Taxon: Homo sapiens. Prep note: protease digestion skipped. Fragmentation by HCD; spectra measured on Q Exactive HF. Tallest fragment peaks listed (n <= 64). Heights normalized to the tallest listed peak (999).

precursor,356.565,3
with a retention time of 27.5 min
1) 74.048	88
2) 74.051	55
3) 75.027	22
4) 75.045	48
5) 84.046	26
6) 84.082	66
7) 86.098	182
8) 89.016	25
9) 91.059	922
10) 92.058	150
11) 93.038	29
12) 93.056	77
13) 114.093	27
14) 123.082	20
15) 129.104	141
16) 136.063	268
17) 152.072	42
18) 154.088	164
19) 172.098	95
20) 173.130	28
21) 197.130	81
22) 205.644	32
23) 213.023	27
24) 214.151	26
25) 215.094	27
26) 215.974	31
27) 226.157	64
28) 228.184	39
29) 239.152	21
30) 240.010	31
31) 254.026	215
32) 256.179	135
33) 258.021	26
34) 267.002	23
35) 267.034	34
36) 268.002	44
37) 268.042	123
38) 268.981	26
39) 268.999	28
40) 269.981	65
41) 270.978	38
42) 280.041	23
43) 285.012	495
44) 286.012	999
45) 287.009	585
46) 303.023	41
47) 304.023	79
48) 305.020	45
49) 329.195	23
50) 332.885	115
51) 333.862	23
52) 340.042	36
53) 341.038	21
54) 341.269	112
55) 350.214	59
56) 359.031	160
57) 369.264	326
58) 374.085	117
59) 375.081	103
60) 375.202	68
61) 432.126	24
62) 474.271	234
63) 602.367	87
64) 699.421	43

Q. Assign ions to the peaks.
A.
369.264	b3
474.271	y4
86.098	Imm-L/I
256.179	b2
341.269	a3
602.367	y5
375.202	y3
84.082	Imm-K-17
350.214	y6^2+
699.421	y6
228.184	a2
84.046	Imm-E-18
239.152	b2-17

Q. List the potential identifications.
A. RVLPKVREA
P(correct): 99%

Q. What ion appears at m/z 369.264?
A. The annotation at m/z 369.264 is b3, which stands for the first 3 residues (RVL), charge 1+.

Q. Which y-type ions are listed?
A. y3, y4, y5 and y6.

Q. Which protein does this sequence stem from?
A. Serine/threonine-protein phosphatase 4 regulatory subunit 4 (PPP4R4, Q6NUP7), residues 92 to 100.